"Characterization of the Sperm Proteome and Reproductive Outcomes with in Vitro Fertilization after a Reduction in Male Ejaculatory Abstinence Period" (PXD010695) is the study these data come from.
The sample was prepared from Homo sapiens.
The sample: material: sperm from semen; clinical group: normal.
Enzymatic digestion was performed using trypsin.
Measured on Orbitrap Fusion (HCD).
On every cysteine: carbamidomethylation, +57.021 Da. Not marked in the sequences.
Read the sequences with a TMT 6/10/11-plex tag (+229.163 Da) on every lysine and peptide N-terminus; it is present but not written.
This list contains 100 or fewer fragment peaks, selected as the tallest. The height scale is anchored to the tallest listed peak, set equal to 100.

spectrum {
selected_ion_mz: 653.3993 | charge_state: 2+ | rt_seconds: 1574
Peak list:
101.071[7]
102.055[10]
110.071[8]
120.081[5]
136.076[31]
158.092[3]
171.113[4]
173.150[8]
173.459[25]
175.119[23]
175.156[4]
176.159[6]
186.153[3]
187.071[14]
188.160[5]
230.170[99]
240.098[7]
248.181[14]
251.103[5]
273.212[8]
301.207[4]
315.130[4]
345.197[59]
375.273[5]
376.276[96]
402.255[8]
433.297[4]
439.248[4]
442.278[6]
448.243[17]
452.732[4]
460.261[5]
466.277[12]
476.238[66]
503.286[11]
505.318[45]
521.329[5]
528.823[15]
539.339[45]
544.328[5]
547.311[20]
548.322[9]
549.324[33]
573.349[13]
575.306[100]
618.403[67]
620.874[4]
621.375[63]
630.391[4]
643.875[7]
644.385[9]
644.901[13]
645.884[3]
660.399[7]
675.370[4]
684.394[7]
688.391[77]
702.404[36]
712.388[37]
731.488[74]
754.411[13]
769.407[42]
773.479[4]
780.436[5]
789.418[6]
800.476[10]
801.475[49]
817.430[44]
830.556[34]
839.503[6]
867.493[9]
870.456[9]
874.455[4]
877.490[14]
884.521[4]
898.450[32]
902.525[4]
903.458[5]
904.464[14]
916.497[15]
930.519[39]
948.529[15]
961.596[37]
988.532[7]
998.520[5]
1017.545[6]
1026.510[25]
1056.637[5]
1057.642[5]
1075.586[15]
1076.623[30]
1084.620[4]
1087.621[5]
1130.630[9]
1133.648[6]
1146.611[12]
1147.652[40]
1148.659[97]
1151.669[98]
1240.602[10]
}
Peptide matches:
1. DMVILEK (0.95)
Elemental formula: C53[13C]8H106N10[15N]2O16S | Theoretical neutral mass: 1304.7780 Da | Error: +4.7 ppm | Bond coverage: 6 of 6 | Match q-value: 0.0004
Ions assigned: 102.055 = imm. E; 230.170 = tag ion; 345.197 = b1; 376.276 = y1; 448.243 = a2; 476.238 = b2; 505.318 = y2; 547.311 = a3; 575.306 = b3; 618.403 = y3; 660.399 = a4; 688.391 = b4; 731.488 = y4; 773.479 = a5; 801.475 = b5; 830.556 = y5; 902.525 = a6; 930.519 = b6; 961.596 = y6